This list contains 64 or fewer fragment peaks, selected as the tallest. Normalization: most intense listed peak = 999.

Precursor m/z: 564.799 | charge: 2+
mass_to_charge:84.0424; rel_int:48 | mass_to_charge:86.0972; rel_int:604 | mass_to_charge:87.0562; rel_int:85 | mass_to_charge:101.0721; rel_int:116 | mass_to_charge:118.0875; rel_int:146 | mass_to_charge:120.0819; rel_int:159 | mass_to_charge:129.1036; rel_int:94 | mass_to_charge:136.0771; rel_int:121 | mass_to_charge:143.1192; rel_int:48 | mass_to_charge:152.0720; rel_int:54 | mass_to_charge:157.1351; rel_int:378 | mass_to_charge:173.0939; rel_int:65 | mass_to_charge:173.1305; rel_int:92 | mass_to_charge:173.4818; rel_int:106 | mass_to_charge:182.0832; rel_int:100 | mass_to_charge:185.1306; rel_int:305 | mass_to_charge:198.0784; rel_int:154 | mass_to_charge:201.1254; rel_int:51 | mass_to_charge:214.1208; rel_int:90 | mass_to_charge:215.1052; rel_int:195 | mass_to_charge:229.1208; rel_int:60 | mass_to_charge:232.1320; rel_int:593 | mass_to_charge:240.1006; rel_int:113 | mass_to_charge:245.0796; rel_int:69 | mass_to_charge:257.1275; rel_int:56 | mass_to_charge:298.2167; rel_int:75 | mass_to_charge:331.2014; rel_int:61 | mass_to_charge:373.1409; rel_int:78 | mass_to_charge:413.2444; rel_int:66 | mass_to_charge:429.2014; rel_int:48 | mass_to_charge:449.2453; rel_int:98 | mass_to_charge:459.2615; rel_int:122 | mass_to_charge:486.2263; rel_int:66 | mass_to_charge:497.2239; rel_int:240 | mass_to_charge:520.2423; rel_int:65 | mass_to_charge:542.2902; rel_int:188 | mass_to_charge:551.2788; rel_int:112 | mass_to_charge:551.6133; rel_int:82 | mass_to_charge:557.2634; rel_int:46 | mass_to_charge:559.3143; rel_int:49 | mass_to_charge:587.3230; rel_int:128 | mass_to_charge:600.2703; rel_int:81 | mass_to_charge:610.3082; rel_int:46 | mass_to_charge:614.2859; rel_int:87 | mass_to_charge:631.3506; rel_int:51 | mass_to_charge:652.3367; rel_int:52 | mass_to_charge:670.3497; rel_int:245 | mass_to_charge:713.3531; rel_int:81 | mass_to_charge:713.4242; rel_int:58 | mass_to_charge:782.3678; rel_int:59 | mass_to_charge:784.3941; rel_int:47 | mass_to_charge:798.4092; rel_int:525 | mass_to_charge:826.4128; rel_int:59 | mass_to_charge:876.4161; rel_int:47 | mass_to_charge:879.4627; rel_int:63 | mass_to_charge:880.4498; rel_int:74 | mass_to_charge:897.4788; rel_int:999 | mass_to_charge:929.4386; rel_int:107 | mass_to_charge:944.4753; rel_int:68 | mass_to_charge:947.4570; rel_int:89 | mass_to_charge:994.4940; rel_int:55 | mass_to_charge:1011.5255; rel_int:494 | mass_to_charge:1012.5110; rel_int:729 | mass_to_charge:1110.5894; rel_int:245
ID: ALLDEQQVNV, probability 99%
Modifications: none
Elemental formula: C48H81N13O18
Theoretical neutral mass: 1127.5823 Da
Cleavages seen: 8 of 9
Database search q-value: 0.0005
Organism: Homo sapiens
Residues the ladder does not order: A1-L2
Fragment annotation:
mz,ion
86.0972,imm(L/I)
87.0562,imm(N)
101.0721,imm(Q)
118.0875,y1
157.1351,a2
185.1306,b2
201.1254,internal LD-CO
214.1208,y2-H2O
215.1052,y2-NH3
229.1208,internal LD
232.1320,y2
245.0796,internal DE
257.1275,internal QQ
298.2167,b3
331.2014,y3
373.1409,internal DEQ
413.2444,b4
459.2615,y4
486.2263,internal LDEQ
542.2902,b5
587.3230,y5
652.3367,b6-H2O
670.3497,b6
798.4092,b7
879.4627,b8-H2O
880.4498,b8-NH3
897.4788,b8
944.4753,y8
994.4940,b9-NH3
1011.5255,b9

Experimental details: Organism(s): Homo sapiens. Conditions of this sample: run type: fraction series; strain: SK-N-MC expressing HLA-A*02:01; material: cells; health: Ewing sarcoma; treatment: untreated; extract: HLA class I peptides (bb7.2 immunoprecipitation); fraction: 8. Take into account that no protease digestion was applied to these peptides. Acquired on Orbitrap Fusion.